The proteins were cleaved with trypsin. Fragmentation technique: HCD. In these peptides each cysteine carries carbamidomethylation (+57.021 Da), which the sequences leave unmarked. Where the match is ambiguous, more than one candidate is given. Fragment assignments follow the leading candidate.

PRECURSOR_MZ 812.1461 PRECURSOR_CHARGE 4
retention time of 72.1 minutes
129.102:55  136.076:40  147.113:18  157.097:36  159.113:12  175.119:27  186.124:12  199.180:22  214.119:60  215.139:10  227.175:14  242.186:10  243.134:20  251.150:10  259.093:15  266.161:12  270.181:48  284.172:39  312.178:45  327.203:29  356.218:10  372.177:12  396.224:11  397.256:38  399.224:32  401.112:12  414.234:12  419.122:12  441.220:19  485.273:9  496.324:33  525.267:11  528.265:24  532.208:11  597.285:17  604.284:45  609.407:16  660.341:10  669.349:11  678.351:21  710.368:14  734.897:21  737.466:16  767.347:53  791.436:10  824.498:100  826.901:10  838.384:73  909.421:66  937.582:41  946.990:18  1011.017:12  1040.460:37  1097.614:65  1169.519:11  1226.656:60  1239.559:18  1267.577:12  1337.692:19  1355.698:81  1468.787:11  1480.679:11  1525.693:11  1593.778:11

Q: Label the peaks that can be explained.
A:
- y1 +R, 175.119
- y2 +H, 312.178
- y3 +E, 441.220
- y4 +Y, 604.284
- y5 +Y, 767.347
- y6 +A, 838.384
- y7 +A, 909.421
- y8 +M, 1040.460
- y10 +AQ, 1239.559
- y14 2+, 826.901
- b2 +(+43.01)-GL, 214.119
- b3 +L, 327.203
- b4 +S, 414.234
- b13, 1480.679
- b14 +L, 1593.778
- b4-H2O, 396.224
- b5-H2O, 525.267
- a2, 186.124
- internal-ELL, 356.218
- immonium Y, 136.076

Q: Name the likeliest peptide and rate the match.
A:
1. (+43.01)-GLLSELLHNCDGQLKGEVAQMAAYYEHR 0.99

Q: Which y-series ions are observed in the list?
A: y1, y2, y3, y4, y5, y6, y7, y8, y10 and y14.